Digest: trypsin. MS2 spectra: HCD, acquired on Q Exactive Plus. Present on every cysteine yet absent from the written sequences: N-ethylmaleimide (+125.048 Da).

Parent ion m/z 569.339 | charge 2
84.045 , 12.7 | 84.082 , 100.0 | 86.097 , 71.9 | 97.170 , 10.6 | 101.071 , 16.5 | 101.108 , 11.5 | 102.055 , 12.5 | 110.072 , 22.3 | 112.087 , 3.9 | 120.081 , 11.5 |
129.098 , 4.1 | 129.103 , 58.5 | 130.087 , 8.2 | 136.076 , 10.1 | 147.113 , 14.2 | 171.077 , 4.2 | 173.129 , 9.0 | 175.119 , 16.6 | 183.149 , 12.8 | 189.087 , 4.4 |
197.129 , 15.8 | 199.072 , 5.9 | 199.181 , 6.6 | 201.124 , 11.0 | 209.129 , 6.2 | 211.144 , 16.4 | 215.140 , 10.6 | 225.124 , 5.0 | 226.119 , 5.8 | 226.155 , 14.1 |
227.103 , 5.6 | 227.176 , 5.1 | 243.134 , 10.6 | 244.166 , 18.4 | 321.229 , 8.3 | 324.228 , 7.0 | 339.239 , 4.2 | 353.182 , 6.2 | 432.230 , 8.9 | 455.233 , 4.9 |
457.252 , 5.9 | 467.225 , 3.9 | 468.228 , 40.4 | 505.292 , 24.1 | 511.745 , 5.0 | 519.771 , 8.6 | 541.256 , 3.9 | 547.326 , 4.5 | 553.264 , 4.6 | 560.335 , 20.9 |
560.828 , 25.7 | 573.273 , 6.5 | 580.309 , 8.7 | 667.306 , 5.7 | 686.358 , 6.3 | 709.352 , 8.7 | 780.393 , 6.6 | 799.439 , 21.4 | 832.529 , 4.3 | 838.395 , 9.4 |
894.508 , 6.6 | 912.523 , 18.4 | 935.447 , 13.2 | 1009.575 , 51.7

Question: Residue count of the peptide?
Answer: The peptide is 9 residues long.

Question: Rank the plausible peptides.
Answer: KPLILCTPK
ID confidence: high

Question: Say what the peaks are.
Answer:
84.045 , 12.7 [unassigned] | 84.082 , 100.0 [immonium K-NH3] | 86.097 , 71.9 [immonium L/I] | 97.170 , 10.6 [unassigned] | 101.071 , 16.5 [unassigned] | 101.108 , 11.5 [a1] | 102.055 , 12.5 [unassigned] | 110.072 , 22.3 [unassigned] | 112.087 , 3.9 [unassigned] | 120.081 , 11.5 [unassigned] |
129.098 , 4.1 [unassigned] | 129.103 , 58.5 [y1-H2O] | 130.087 , 8.2 [y1-NH3] | 136.076 , 10.1 [unassigned] | 147.113 , 14.2 [y1] | 171.077 , 4.2 [unassigned] | 173.129 , 9.0 [unassigned] | 175.119 , 16.6 [unassigned] | 183.149 , 12.8 [unassigned] | 189.087 , 4.4 [unassigned] |
197.129 , 15.8 [unassigned] | 199.072 , 5.9 [unassigned] | 199.181 , 6.6 [unassigned] | 201.124 , 11.0 [unassigned] | 209.129 , 6.2 [b2-NH3] | 211.144 , 16.4 [unassigned] | 215.140 , 10.6 [unassigned] | 225.124 , 5.0 [unassigned] | 226.119 , 5.8 [unassigned] | 226.155 , 14.1 [b2] |
227.103 , 5.6 [unassigned] | 227.176 , 5.1 [unassigned] | 243.134 , 10.6 [unassigned] | 244.166 , 18.4 [y2] | 321.229 , 8.3 [b3-H2O] | 324.228 , 7.0 [int. PLI] | 339.239 , 4.2 [b3] | 353.182 , 6.2 [unassigned] | 432.230 , 8.9 [unassigned] | 455.233 , 4.9 [int. ILC] |
457.252 , 5.9 [unassigned] | 467.225 , 3.9 [unassigned] | 468.228 , 40.4 [unassigned] | 505.292 , 24.1 [y8^2+] | 511.745 , 5.0 [unassigned] | 519.771 , 8.6 [unassigned] | 541.256 , 3.9 [unassigned] | 547.326 , 4.5 [unassigned] | 553.264 , 4.6 [unassigned] | 560.335 , 20.9 [precursor-H2O^2+] |
560.828 , 25.7 [precursor-NH3^2+] | 573.273 , 6.5 [y4] | 580.309 , 8.7 [unassigned] | 667.306 , 5.7 [unassigned] | 686.358 , 6.3 [y5] | 709.352 , 8.7 [unassigned] | 780.393 , 6.6 [unassigned] | 799.439 , 21.4 [y6] | 832.529 , 4.3 [unassigned] | 838.395 , 9.4 [unassigned] |
894.508 , 6.6 [b7] | 912.523 , 18.4 [y7] | 935.447 , 13.2 [unassigned] | 1009.575 , 51.7 [y8]

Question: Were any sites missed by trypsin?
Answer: There are none.

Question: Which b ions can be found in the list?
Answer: b2, b3 and b7.

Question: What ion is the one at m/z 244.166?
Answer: m/z 244.166 is due to y2, that is, the last 2 residues (PK), charge 1+.

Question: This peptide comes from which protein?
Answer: 2-oxoglutarate dehydrogenase, mitochondrial (Ogdh1, A8JNU6), residues 844 to 852.